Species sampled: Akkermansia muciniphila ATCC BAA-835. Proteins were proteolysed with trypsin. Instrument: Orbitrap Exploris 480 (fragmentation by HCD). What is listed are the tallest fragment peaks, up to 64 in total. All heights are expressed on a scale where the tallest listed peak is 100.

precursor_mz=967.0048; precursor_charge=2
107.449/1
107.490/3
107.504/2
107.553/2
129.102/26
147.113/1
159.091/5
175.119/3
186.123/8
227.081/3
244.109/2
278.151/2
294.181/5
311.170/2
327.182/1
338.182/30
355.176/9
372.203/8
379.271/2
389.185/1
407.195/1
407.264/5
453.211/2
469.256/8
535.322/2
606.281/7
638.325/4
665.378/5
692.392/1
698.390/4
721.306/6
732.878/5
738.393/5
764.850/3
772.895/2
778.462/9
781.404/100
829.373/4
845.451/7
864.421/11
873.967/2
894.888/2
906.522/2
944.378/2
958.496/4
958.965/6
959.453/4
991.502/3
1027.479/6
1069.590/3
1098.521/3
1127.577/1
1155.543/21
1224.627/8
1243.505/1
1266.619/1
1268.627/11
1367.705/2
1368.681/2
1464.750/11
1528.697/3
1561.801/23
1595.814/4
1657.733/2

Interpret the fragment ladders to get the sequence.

From precursor m/z 967.0048 and charge 2+, the neutral mass comes to 1931.995 Da.

The y ions, taken from the C-terminus, build up from water plus a proton (19.018):
y1 175.119: +156.101 = R
y2 338.182: +163.063 = Y
y3 453.211: +115.029 = D
y5 638.325: +185.114 = a gap that fits G + K (order open)
y7 864.421: +226.096 = a gap that fits E + P (order open)
y8 1027.479: +163.058 = Y
y9 1098.521: +71.042 = A
y10 1155.543: +57.022 = G
y11 1268.627: +113.084 = L/I
y12 1367.705: +99.078 = V
y13 1464.750: +97.045 = P
y14 1561.801: +97.051 = P
Step from the final y ion to the whole peptide (MH+): 371.20 = an open gap

b ladder as read from the N-terminus, with a proton (1.007) as the base:
b2 244.109: +243.102 = a gap that fits D + Q, or E + N, or G + W (order open)
b3 372.203: +128.094 = K
b4 469.256: +97.053 = P
b6 665.378: +196.122 = a gap that fits P + V (order open)
b7 778.462: +113.084 = L/I
b? 906.522: +128.060 = a gap that fits Q, or A + G (order open)
b? 1069.590: +163.068 = Y
b? 1595.814: +526.224 = an open gap
Step from the last b ion to MH+ less water: 319.18 = a gap that fits R + Y (order open)

Partial sequence: <243.102>KPPVLGAY<226.096><185.114>DYR. Mass does not tell L from I, so L stands for either.

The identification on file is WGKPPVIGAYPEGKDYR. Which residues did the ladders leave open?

243.102: WG, 243.101 by calculation
226.096: PE, 226.095 by calculation
185.114: GK, 185.116 by calculation
Its calculated mass is 1931.989 Da, and the precursor gives 1931.995.

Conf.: 0.99
Peak annotations:
ion	m/z
y14^2	781.404
y2	338.182
y14	1561.801
y10	1155.543
y13	1464.750
y7	864.421
y11	1268.627
b3-NH3	355.176
b7	778.462
b3	372.203
b4	469.256
int GK	186.123
y15^2	845.451
y8	1027.479
int PPVI	407.264
y13^2	732.878
int PPV	294.181
W immonium	159.091
b6	665.378
y5	638.325
b15	1595.814
precursor-NH3^2	958.496
y9	1098.521
y1	175.119
b10	1069.590
y16^2	873.967
int PPVIGA	535.322
y12	1367.705
y3	453.211
b2	244.109
y14-NH3^2	772.895
b9	906.522
int KDY	407.195
int GAYP	389.185